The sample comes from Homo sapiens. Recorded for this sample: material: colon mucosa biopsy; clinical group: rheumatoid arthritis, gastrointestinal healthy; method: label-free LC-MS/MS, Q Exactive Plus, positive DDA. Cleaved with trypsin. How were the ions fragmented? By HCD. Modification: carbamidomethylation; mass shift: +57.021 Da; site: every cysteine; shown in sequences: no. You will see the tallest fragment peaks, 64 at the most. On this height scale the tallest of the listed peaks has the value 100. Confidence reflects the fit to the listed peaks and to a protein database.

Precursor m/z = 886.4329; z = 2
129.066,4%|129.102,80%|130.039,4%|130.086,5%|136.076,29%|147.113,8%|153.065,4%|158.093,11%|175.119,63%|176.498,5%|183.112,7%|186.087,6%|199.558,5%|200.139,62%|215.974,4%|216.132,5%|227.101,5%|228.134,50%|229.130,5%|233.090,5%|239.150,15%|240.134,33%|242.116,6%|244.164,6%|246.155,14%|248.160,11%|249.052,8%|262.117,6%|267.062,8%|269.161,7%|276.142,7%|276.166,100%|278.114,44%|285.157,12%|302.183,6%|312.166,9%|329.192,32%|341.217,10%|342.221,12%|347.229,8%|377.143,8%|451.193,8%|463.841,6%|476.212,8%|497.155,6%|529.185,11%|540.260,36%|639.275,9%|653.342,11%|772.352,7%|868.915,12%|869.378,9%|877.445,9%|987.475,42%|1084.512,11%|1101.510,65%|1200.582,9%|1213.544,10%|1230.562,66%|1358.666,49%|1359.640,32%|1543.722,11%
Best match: NLGQKENGNYIMYAR picked at isotope +1, 0.90
Modifications: none | Share of listed intensity explained: 51% | Backbone bonds with an ion: 10 of 14 | Protein: Disintegrin and metalloproteinase domain-containing protein 10 (ADAM10, O14672) | Species: Homo sapiens | Neutral mass: 1770.851 Da (M+1 peak)
Ion assignments:
129.066,4% <unassigned>|129.102,80% <unassigned>|130.039,4% <unassigned>|130.086,5% <unassigned>|136.076,29% <immonium Y>|147.113,8% <unassigned>|153.065,4% <unassigned>|158.093,11% <y1-NH3>|175.119,63% <y1>|176.498,5% <unassigned>|183.112,7% <unassigned>|186.087,6% <internal GQ>|199.558,5% <unassigned>|200.139,62% <a2>|215.974,4% <unassigned>|216.132,5% <unassigned>|227.101,5% <unassigned>|228.134,50% <b2>|229.130,5% <y2-NH3>|233.090,5% <unassigned>|239.150,15% <unassigned>|240.134,33% <unassigned>|242.116,6% <unassigned>|244.164,6% <unassigned>|246.155,14% <y2>|248.160,11% <unassigned>|249.052,8% <unassigned>|262.117,6% <unassigned>|267.062,8% <unassigned>|269.161,7% <unassigned>|276.142,7% <unassigned>|276.166,100% <unassigned>|278.114,44% <internal NY>|285.157,12% <b3>|302.183,6% <unassigned>|312.166,9% <unassigned>|329.192,32% <unassigned>|341.217,10% <unassigned>|342.221,12% <unassigned>|347.229,8% <unassigned>|377.143,8% <unassigned>|451.193,8% <unassigned>|463.841,6% <unassigned>|476.212,8% <unassigned>|497.155,6% <unassigned>|529.185,11% <unassigned>|540.260,36% <y4>|639.275,9% <unassigned>|653.342,11% <y5>|772.352,7% <unassigned>|868.915,12% <unassigned>|869.378,9% <unassigned>|877.445,9% <unassigned>|987.475,42% <y8>|1084.512,11% <unassigned>|1101.510,65% <y9>|1200.582,9% <unassigned>|1213.544,10% <y10-NH3>|1230.562,66% <y10>|1358.666,49% <y11>|1359.640,32% <unassigned>|1543.722,11% <y13>